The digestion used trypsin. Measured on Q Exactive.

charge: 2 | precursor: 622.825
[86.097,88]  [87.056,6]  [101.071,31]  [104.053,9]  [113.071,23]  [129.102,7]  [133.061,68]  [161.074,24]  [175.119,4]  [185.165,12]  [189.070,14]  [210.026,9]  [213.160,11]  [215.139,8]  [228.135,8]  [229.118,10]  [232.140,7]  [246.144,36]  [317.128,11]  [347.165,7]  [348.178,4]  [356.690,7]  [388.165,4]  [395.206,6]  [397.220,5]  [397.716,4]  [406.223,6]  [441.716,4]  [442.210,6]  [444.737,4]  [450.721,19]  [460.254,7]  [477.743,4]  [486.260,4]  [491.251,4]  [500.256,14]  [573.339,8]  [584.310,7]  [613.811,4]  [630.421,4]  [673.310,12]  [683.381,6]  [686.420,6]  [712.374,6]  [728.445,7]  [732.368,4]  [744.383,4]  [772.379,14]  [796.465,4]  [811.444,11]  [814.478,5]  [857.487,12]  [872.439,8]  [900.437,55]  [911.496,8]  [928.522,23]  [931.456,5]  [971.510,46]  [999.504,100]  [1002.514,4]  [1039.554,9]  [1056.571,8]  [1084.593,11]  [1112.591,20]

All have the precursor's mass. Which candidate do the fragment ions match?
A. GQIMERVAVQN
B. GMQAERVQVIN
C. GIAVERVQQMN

Answer: B

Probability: 99%
Matched peaks: 999.504 b9, 86.097 Imm-L/I, 133.061 y1, 900.437 b8, 971.510 a9, 246.144 y2, 101.071 Imm-Q, 161.074 a2, 928.522 y8, 1112.591 b10, 450.721 b8^2, 500.256 b9^2, 189.070 b2, 772.379 b7, 857.487 y7, 673.310 b6, 185.165 int. VI-28, 1084.593 a10, 317.128 b3, 213.160 int. VI, 229.118 y2-17, 104.053 Imm-M, 1039.554 y9-17, 872.439 a8, 1056.571 y9, 911.496 y8-17, 228.135 y2-18, 728.445 y6, 87.056 Imm-N, 442.210 b8-17^2, 441.716 b8-18^2, 388.165 b4, 491.251 b9-18^2, 744.383 a7